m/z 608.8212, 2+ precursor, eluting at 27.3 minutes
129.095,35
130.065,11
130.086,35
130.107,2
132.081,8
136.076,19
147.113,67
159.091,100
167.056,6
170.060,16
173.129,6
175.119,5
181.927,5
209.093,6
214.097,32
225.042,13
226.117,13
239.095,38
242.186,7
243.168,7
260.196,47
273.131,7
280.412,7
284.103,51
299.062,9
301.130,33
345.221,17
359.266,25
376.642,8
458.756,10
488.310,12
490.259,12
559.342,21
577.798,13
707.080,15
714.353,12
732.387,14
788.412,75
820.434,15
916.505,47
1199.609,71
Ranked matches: {"WNKNDAEVLK": 0.99}
Modified residues: none; Calculated monoisotopic mass: 1215.6248 Da; Precursor error: +2.5 ppm; Explained intensity: 57%; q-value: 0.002; Source protein: Myosin-A (MyoA, Q8IDR3); Location: 423-432; Taxon: Plasmodium falciparum; Order taken from the database: W1-N2, N4-D5
Annotated peaks: 130.086 is y1-NH3, 147.113 is y1, 159.091 is imm. W, 242.186 is y2-H2O, 243.168 is y2-NH3, 260.196 is y2, 273.131 is a2, 284.103 is b2-NH3, 301.130 is b2, 359.266 is y3, 458.756 is y8^2, 488.310 is y4, 559.342 is y5, 788.412 is y7, 916.505 is y8

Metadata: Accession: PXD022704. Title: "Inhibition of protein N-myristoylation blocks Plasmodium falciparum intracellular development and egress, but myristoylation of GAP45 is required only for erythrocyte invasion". This one is from Plasmodium falciparum 3D7. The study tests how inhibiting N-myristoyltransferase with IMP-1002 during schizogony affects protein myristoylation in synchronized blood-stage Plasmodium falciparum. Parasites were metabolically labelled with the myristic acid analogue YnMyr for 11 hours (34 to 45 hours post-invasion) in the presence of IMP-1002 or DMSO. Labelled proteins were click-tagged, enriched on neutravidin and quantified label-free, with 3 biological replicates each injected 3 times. Sample details: strain: 3D7; material: schizont-stage parasites (saponin-lysed infected erythrocytes); treatment: vehicle (DMSO); time: 11 hours labelling, 34 to 45 hours post-invasion; medium: RPMI 1640 with Albumax II; extract: YnMyr-labelled proteins, neutravidin enriched. Protease for the digest: trypsin. Mass spectrometer: Q Exactive.